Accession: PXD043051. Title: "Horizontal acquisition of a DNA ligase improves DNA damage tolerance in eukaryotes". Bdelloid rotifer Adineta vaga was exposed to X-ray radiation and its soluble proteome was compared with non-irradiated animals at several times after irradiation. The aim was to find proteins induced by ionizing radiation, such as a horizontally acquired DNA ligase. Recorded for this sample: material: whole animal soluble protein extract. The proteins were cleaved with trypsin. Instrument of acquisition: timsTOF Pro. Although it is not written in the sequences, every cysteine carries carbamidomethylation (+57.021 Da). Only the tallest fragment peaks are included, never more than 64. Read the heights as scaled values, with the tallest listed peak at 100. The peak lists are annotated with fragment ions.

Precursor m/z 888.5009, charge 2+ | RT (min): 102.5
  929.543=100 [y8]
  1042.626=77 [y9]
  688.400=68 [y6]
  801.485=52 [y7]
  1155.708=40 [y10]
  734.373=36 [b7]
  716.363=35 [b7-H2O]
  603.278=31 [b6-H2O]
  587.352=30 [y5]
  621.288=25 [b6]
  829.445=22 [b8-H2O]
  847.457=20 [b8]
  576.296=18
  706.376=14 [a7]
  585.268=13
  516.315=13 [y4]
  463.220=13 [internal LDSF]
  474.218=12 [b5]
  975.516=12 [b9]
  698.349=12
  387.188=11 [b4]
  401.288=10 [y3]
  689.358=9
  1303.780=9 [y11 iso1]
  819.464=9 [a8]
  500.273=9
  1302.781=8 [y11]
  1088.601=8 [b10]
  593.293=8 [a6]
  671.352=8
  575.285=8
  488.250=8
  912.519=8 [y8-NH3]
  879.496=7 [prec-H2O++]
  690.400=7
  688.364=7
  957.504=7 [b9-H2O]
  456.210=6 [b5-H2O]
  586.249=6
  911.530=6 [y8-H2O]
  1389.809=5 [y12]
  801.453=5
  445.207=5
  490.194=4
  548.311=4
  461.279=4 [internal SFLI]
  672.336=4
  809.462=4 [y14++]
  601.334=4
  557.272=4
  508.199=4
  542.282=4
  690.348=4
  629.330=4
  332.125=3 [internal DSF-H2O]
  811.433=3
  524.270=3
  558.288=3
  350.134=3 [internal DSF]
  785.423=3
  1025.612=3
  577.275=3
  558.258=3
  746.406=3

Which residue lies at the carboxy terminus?
Arginine [R].

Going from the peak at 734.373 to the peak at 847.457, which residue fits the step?
The observed gap, 113.084, agrees with the residue mass of leucine or isoleucine (L/I), 113.084.

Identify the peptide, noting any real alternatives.
GTLDSFLIQITADILR
How sure: almost certain
Runners-up: -

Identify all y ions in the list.
y3, y4, y5, y6, y7, y8, y9, y10, y11, y12 and y14.